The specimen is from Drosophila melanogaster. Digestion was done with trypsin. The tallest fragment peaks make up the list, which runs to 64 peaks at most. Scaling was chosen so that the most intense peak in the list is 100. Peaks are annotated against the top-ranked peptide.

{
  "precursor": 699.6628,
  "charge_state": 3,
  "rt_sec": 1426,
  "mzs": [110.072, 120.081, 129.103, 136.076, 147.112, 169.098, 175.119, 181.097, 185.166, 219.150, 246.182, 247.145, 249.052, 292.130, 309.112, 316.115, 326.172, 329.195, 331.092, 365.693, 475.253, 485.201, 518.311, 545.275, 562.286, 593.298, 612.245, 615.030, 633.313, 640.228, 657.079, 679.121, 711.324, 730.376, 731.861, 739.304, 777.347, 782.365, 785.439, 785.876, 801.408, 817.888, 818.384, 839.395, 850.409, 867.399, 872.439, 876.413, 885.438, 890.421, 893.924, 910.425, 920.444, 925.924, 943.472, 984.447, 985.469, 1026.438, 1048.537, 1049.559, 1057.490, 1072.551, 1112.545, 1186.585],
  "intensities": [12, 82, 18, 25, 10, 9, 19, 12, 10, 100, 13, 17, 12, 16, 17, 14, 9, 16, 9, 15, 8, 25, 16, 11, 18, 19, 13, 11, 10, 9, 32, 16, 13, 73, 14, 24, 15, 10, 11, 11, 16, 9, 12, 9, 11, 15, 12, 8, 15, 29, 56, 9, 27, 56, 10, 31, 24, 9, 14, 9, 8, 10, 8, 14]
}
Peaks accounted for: y8 = 730.38 | y6 = 562.29 | y1-H2O = 129.10 | y9 = 801.41 | y8^2 = 365.69 | y2 = 246.18 | y10 = 872.44 | y11 = 943.47 | y1 = 147.11 | y7 = 633.31 | b9 = 839.40 | b10 = 910.43 | y5 = 475.25
Peptide call: GAPVENEAAAEDAAAPASGGDVK (confidence 0.99)
Molecular formula: C86H137N25O36
Monoisotopic mass: 2095.9658 Da
Error: +0.4 ppm
Share of listed intensity explained: 18%
Observed mass: 2095.967 Da